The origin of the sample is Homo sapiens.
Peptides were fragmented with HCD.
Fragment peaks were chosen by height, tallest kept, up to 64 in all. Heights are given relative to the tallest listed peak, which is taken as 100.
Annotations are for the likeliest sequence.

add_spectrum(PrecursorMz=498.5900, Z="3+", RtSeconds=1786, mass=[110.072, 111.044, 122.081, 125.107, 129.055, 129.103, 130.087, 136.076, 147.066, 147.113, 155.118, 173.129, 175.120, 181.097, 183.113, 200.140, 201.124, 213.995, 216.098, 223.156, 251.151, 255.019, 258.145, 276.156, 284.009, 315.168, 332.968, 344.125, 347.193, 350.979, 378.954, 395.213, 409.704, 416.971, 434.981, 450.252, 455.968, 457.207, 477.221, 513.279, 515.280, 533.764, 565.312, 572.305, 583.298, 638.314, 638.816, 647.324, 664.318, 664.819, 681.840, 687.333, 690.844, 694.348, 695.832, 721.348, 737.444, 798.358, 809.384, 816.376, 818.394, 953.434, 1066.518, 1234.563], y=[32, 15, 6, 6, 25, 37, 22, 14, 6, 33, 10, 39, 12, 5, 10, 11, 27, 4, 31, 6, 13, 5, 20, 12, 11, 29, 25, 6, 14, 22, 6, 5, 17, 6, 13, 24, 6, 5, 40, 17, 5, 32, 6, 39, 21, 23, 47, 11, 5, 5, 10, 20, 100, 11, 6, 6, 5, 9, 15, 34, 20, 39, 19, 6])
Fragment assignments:
- 147.11: y1 +K
- 276.16: y2 +E
- 347.19: y3 +A
- 515.28: y5 +PA
- 258.15: y5(2+)
- 572.31: y6 +G
- 687.33: y7 +D
- 816.38: y8 +E
- 953.43: y9 +H
- 477.22: y9(2+)
- 1066.52: y10 +L
- 533.76: y10(2+)
- 583.30: y11(2+) +V
- 647.32: y12(2+) +Q
- 690.84: y13(2+) +S
- 201.12: b2 +LS
- 129.10: y1-18
- 130.09: y1-17
- 798.36: y8-18
- 638.82: y12-17(2+)
- 681.84: y13-18(2+)
- 183.11: b2-18
- 395.21: b7-18(2+)
- 173.13: a2
- 216.10: int SQ
- 223.16: int LH-28
- 251.15: int LH
- 315.17: int SQV
- 110.07: imm. H
Sequences that fit: {"LSQVLHEDGPAAEK": "probable, 90%"}
PTMs: none
Chemical formula: C64H104N18O23
Calculated monoisotopic mass: 1492.7522 Da
Error: -2.7 ppm
Matched intensity: 66%
Cleavages seen: 12 of 13
Source protein: Connector enhancer of kinase suppressor of ras 1 (CNKSR1, Q969H4)
Protein's organism: Homo sapiens